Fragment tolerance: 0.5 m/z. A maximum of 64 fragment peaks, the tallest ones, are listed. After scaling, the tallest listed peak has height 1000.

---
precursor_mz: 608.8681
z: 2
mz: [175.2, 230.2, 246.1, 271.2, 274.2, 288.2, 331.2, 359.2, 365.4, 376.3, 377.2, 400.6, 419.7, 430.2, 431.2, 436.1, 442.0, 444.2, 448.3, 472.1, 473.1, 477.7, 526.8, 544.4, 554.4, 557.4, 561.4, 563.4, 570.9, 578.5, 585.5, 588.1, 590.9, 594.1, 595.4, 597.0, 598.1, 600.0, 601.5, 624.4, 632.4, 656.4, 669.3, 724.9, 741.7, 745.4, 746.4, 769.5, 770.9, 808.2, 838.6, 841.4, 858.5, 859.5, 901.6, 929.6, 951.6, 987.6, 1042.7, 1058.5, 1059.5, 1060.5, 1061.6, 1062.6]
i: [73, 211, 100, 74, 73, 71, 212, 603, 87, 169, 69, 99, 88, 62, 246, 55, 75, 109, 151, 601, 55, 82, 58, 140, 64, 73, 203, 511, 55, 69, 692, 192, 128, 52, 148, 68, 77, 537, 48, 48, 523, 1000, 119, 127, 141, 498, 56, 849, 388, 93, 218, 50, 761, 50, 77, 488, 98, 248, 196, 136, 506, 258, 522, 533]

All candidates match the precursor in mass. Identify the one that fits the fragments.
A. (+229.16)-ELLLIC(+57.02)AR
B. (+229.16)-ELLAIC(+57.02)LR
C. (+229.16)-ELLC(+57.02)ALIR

Result: B, (+229.16)-ELLAIC(+57.02)LR. Tally of matched b and y ions: 10 for A, 15 for B and 11 for C.

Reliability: 0.99
Fragment assignments:
y1	175.2
y2-NH3	271.2
y2	288.2
a1	331.2
b1	359.2
y3-H2O	430.2
y3-NH3	431.2
a2	444.2
y3	448.3
a3	557.4
y4	561.4
b3	585.5
p-H2O 2+	600.0
y5	632.4
b4	656.4
y6	745.4
y6 iso1	746.4
b5	769.5
y7-NH3	841.4
y7	858.5
y7 iso1	859.5
a6	901.6
b6	929.6
b7	1042.7